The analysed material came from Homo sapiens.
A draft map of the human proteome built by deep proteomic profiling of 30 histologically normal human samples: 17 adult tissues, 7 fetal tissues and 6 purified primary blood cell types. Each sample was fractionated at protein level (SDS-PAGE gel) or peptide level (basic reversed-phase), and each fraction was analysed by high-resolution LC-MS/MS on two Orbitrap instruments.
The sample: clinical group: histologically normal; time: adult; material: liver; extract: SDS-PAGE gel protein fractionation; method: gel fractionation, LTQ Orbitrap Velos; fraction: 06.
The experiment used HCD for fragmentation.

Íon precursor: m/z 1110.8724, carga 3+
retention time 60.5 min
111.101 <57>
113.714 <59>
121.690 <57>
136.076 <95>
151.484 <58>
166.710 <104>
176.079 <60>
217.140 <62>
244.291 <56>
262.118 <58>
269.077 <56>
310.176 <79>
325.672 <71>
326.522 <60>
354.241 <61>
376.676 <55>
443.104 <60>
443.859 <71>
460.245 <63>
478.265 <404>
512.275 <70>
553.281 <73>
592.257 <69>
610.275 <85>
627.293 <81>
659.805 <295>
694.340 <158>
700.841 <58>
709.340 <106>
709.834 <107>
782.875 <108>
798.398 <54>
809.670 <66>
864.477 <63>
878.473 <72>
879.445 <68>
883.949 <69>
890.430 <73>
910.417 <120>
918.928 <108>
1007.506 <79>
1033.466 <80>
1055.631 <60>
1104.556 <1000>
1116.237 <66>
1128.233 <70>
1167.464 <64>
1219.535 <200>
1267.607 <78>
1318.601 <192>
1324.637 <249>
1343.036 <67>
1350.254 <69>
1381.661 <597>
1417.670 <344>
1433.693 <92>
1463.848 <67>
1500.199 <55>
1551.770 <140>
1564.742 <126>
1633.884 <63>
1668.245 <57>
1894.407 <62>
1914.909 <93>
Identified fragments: 310.176 = y2 +YK | 478.265 = y4 +PA | 694.340 = y6 +TD | 1007.506 = y9 +EAI | 1104.556 = y10 +P | 1267.607 = y11 +Y | 1324.637 = y12 +G | 1381.661 = y13 +G | 1551.770 = y15 +GL | 592.257 = b5 | 1033.466 = b10 | 1219.535 = b12 +GE | 610.275 = b12^2 | 1318.601 = b13 +V | 659.805 = b13^2 | 1417.670 = b14 +V | 709.340 = b14^2 | 1564.742 = b15 +F | 782.875 = b15^2 | 890.430 = b17^2 +NT | 918.928 = b18^2 +G | 910.417 = b18-NH3^2 | 262.118 = internal FN | 136.076 = immonium Y
Best candidate: YSFGHPSSVAGEVVFNTGLGGYPEAITDPAYK - very high
PTMs: none | Monoisotopic mass: 3329.5881 Da | Precursor mass error: +2.2 ppm | Matched intensity: 64% | Backbone bonds with an ion: 16 of 31 | Neutral mass: 3329.595 Da | Stretches of unproven order: Y1-H5, P6-A10, G11-E12, N16-T17, E24-I26, T27-D28, P29-A30, Y31-K32